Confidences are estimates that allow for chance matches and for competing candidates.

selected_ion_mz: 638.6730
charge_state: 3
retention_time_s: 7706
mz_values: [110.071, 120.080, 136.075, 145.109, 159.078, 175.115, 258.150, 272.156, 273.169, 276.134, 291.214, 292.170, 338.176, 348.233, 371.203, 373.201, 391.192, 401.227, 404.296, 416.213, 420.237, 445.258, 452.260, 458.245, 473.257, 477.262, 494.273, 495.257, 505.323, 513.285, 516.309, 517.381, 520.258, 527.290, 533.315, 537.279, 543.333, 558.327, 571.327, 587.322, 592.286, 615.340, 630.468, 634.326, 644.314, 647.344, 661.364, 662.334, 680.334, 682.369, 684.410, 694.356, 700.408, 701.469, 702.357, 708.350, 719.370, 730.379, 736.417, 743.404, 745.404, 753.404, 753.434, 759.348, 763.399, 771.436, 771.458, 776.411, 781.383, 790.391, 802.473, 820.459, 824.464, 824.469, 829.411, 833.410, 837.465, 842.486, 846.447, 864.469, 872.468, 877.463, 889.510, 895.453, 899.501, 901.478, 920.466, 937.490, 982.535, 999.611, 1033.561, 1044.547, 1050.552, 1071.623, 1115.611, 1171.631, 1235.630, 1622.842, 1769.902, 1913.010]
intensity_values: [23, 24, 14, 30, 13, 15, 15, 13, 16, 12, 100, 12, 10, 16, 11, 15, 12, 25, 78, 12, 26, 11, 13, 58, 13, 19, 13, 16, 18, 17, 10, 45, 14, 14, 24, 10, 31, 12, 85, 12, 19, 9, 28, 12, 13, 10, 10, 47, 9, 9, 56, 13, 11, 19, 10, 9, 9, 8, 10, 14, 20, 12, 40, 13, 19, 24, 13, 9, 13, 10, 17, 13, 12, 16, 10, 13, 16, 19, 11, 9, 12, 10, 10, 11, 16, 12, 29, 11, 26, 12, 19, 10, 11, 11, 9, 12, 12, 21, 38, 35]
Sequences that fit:
* (itraq4)-FAGLETTLSAVADRYR, probability 0.99
Theoretical neutral mass: 1913.0129 Da
Error: -8.2 ppm
Share of listed intensity explained: 22%
Backbone bonds with an ion: 8 of 15
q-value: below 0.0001
Protein match: DNA repair protein RecN (recN, A0A2W1KJB0)
Protein's organism: Acidithiobacillus ferrooxidans
Residues the ladder does not order: E5-T6, S9-R14, Y15-R16
Fragment annotation: 120.080 [imm(F)] | 136.075 [imm(Y)] | 145.109 [intact tag] | 338.176 [y2] | 420.237 [b3] | 477.262 [y3-NH3] | 505.323 [a4] | 533.315 [b4] | 592.286 [y4-NH3] | 662.334 [y5-H2O] | 745.404 [b6-H2O] | 763.399 [b6] | 776.411 [y14++] | 833.410 [y7-NH3] | 846.447 [b7-H2O] | 864.469 [b7] | 920.466 [y8-NH3] | 937.490 [y8] | 1033.561 [y9-NH3] | 1050.552 [y9] | 1235.630 [y11-NH3] | 1622.842 [y15]

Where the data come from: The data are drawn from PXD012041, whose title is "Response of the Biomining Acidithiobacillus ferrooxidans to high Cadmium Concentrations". The sample material stems from Acidithiobacillus ferrooxidans ATCC 53993. The study asks how the biomining acidophile Acidithiobacillus ferrooxidans ATCC 53993 copes with high cadmium concentrations. Cells grown without cadmium, cells adapted to 100 mM CdSO4 and cells given a 60 min shock in 75 mM CdSO4 were compared by iTRAQ 4-plex quantitative proteomics. The three labelled samples were pooled into one mix, which was injected three times as technical replicates. Conditions of this sample: strain: ATCC 53993; material: cells; itraq mix: control (114), adapted to 100 mM CdSO4 (115), 60 min shock in 75 mM CdSO4 (116). Digestion: trypsin. For these measurements the instrument was TripleTOF 5600.